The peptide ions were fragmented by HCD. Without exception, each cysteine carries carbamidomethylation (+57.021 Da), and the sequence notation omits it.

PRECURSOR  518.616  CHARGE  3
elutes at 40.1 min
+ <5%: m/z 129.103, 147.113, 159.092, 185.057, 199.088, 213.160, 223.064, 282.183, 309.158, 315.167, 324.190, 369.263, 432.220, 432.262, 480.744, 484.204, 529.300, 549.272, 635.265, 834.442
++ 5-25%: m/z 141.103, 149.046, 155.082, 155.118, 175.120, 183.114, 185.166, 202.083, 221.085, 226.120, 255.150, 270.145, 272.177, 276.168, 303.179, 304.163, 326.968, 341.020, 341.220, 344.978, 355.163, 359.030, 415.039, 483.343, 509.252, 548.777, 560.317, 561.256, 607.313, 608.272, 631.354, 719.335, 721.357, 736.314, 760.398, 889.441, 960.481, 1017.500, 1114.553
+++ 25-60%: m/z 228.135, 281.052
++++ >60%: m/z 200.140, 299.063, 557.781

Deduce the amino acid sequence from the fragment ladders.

At charge 3+, a precursor m/z of 518.616 gives a neutral mass of 1552.826 Da.

y ladder, read from the C-terminal end, beginning with water plus a proton (19.018):
y1 175.120: +156.102 = R
y2 304.163: +129.043 = E
y3 432.262: +128.099 = K
y4 560.317: +128.055 = Q
y5 631.354: +71.037 = A
y6 760.398: +129.044 = E
y7 889.441: +129.043 = E
y8 960.481: +71.040 = A
y9 1017.500: +57.019 = G
y10 1114.553: +97.053 = P
What is left from the last y ion to MH+: 439.28 = a gap, not read here

b series, N-terminal residue first, counted from a proton (1.007):
b2 228.135: +227.128 = a gap consistent with A + R, or L/I + N, or Q + V
b3 341.220: +113.085 = L/I

Joining the ladders at b 341.220 and y 1114.553: 99.07 = V

That gives [227.128 Da]LVPGAEEAQKER; these steps do not settle the rest. L = Leu or Ile.

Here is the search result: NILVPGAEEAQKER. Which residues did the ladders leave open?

NI weighs 227.127, for the gap of 227.128.
Whole peptide: calculated 1552.821 Da, measured 1552.826.

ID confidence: secure
Interpreted peaks: 557.78: y(10)²⁺, 200.14: a(2), 228.14: b(2), 1017.50: y(9), 631.35: y(5), 341.22: b(3), 1114.55: y(10), 760.40: y(6), 175.12: y(1), 185.17: internal LV-CO, 226.12: internal PGA, 509.25: y(9)²⁺, 889.44: y(7), 155.08: internal PG, 355.16: internal PGAE, 960.48: y(8), 560.32: y(4), 548.78: y(10)-H2O²⁺, 607.31: y(11)²⁺, 304.16: y(2), 484.20: internal PGAEE, 480.74: y(8)²⁺, 549.27: y(10)-NH3²⁺, 432.26: y(3), 324.19: b(3)-NH3, 213.16: internal LV